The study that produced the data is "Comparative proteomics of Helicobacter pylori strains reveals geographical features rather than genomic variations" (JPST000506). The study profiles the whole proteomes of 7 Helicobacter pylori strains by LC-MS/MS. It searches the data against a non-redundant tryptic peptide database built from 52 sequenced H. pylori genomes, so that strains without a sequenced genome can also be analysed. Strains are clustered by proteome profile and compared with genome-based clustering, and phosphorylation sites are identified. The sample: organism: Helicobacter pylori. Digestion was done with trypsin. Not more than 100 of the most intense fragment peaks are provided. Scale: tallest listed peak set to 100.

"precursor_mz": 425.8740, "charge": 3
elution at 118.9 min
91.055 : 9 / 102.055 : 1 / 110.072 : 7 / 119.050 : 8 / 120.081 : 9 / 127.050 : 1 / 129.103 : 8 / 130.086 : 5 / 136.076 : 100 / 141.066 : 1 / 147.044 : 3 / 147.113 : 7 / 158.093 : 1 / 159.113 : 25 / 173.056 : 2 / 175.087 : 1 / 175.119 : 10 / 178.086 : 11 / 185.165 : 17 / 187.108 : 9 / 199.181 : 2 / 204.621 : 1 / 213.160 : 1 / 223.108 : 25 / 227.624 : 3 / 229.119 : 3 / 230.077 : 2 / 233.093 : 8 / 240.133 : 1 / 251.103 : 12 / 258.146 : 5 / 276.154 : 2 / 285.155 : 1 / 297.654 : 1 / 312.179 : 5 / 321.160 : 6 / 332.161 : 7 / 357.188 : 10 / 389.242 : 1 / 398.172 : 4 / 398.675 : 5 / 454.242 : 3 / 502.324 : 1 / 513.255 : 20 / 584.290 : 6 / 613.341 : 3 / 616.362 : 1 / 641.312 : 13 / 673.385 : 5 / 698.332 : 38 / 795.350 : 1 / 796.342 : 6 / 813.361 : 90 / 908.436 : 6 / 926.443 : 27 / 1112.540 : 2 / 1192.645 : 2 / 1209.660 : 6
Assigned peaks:
ion	m/z
y(1)+	175.12
y(2)+	312.18
y(4)+	513.26
y(5)+	584.29
y(6)+	641.31
y(6)++	321.16
y(7)+	698.33
y(8)+	813.36
y(9)+	926.44
y(11)+	1112.54
b(2)+	251.10
y(1)-NH3+	158.09
y(8)-H2O+	795.35
y(8)-NH3++	398.68
y(9)-H2O+	908.44
b(2)-H2O+	233.09
b(3)-H2O+	332.16
a(2)+	223.11
internal SV-CO	159.11
internal N[Deamidated]G	173.06
internal VL-CO	185.17
internal SV	187.11
internal VL	213.16
internal LN[Deamidated]	229.12
internal N[Deamidated]GG	230.08
imm. H	110.07
imm. Y	136.08
ID: YSVLN[Deamidated]GGASNHR
Probability correct: 0.99
Next best: none in contention
PTMs: deamidation on N5
Elemental formula: C53H82N18O19
Precursor mass error: -0.2 ppm
Source protein: Probable nicotinate-nucleotide pyrophosphorylase [carboxylating] (nadC, O25909)
Residues: 137-148
Taxon: Helicobacter pylori
Precursor neutral mass: 1274.600 Da